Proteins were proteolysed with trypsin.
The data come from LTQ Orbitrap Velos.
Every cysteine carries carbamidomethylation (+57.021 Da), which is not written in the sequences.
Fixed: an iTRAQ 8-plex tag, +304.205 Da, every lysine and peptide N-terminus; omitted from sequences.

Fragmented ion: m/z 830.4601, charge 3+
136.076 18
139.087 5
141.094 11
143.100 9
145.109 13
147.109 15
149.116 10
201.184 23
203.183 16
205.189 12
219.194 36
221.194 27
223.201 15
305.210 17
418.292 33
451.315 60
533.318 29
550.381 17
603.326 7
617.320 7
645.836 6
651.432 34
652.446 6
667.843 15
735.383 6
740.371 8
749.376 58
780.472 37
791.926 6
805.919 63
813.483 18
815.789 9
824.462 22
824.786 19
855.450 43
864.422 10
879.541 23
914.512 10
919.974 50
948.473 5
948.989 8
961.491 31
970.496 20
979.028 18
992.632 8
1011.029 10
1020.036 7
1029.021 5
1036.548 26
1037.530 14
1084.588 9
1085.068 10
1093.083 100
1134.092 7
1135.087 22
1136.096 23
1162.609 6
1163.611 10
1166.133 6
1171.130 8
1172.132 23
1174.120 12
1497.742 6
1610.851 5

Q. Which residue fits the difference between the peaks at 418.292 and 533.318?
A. Observed difference: 115.026. Matching residue: aspartate (D). Residue mass: 115.027.

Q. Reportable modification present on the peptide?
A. No, none to report.

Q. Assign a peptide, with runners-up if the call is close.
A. IDESDRNVTYLVETVK
Posterior probability: 99%

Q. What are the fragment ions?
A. 136.076 = Imm-Y | 305.210 = whole tag | 418.292 = b1 | 451.315 = y1 | 533.318 = b2 | 550.381 = y2 | 617.320 = b8++ | 651.432 = y3 | 667.843 = b9++ | 740.371 = b10-H2O++ | 749.376 = b10++ | 780.472 = y4 | 805.919 = b11++ | 813.483 = y11++ | 824.462 = precursor-H2O+++ | 824.786 = precursor-NH3+++ | 855.450 = b12++ | 864.422 = b5 | 879.541 = y5 | 914.512 = y13++ | 919.974 = b13++ | 961.491 = b14-H2O++ | 970.496 = b14++ | 979.028 = y14++ | 992.632 = y6 | 1011.029 = b15-H2O++ | 1020.036 = b15++ | 1036.548 = y15++ | 1497.742 = b10

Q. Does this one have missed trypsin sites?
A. 1, after R6.

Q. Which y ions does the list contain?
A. y1, y2, y3, y4, y5, y6, y11, y13, y14 and y15.

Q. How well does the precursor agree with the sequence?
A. A theoretical m/z of 830.4618 puts the error at -2.0 ppm.